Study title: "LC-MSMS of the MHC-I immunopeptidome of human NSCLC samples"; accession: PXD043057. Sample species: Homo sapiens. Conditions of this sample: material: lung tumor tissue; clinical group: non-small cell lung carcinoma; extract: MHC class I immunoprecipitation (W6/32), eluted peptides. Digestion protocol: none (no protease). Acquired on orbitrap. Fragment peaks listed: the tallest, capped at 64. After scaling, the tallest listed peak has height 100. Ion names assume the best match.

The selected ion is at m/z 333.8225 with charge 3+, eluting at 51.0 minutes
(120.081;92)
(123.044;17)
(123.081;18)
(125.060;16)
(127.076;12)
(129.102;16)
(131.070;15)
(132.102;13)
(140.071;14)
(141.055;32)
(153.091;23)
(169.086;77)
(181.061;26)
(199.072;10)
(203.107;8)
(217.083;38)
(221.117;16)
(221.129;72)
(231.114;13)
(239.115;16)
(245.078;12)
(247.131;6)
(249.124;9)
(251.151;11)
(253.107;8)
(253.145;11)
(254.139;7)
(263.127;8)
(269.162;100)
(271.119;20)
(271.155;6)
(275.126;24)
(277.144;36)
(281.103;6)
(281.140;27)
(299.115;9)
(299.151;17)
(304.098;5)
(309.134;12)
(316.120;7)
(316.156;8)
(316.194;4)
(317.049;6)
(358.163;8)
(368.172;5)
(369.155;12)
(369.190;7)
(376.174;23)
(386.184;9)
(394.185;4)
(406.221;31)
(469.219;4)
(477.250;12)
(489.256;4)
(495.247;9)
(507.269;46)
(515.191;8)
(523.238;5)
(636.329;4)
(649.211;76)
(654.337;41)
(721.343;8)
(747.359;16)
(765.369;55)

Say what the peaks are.
120.081: Imm-F
132.102: y_1
217.083: a_2
245.078: b_2
251.151: y_2-H2O
254.139: y_4(2+)
269.162: y_2
358.163: int. THH-H2O
368.172: int. FTH-H2O
369.190: y_6-H2O(2+)
376.174: int. THH
386.184: int. FTH
406.221: y_3
489.256: y_4-H2O
507.269: y_4
636.329: y_5-H2O
654.337: y_5

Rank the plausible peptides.
DETFTHHL
How sure: very strong

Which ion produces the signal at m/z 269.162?
m/z 269.162 corresponds to y_2, i.e. the last 2 residues (HL), charge 1+.

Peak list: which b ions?
b2.

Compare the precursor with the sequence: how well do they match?
Theory gives m/z 333.8225; the error is then -0.1 ppm.

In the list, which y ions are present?
y1, y2, y3, y4 and y5.